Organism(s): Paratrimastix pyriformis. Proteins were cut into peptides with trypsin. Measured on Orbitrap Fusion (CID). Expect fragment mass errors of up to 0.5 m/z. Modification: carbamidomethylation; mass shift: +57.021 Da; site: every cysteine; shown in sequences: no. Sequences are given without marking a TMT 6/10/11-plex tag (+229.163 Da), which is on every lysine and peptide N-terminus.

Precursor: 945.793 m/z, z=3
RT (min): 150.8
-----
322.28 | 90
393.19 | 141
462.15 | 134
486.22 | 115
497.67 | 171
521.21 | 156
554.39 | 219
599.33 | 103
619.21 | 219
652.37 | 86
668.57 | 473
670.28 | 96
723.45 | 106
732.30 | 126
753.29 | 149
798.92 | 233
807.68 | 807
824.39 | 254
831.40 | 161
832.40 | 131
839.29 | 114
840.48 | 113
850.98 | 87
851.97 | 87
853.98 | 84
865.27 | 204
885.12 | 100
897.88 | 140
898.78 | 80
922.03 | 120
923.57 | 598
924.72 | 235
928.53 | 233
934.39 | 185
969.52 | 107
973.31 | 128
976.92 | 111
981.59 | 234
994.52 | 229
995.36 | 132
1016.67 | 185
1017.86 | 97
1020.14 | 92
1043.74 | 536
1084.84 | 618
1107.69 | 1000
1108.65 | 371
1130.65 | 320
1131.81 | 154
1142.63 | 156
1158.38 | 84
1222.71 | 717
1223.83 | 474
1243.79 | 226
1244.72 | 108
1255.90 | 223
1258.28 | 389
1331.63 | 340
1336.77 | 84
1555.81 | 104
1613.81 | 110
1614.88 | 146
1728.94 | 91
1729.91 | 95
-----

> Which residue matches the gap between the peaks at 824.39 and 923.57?
The match is valine (V): gap 99.18, residue mass 99.07.

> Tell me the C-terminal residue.
R = arginine.

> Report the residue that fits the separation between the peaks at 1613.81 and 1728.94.
Gap of 115.13 observed, consistent with residue mass 115.03 for aspartate (D).

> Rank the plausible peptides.
NMDYAVAIDPSGELNANYFQAFR
Certainty: almost certain
Competing matches: none

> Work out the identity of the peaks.
322.28  y(2)+
393.19  y(3)+
521.21  y(4)+
668.57  y(5)+
723.45  b(12)-H2O++
753.29  b(4)+
807.68  y(14)++
824.39  b(5)+
831.40  y(6)+
865.27  y(15)++
923.57  b(6)+
924.72  b(6)+ M+1
928.53  y(7)-NH3+
994.52  b(7)+
995.36  b(7)+ M+1
1016.67  y(8)+
1017.86  y(8)+ M+1
1084.84  b(18)++
1107.69  b(8)+
1108.65  b(8)+ M+1
1130.65  y(9)+
1131.81  y(9)+ M+1
1158.38  b(19)++
1222.71  b(9)+
1223.83  b(9)+ M+1
1243.79  y(10)+
1244.72  y(10)+ M+1
1613.81  y(14)+
1728.94  y(15)+
1729.91  y(15)+ M+1

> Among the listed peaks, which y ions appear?
y2, y3, y4, y5, y6, y8, y9, y10, y14 and y15.

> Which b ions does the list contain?
b4, b5, b6, b7, b8, b9, b18 and b19.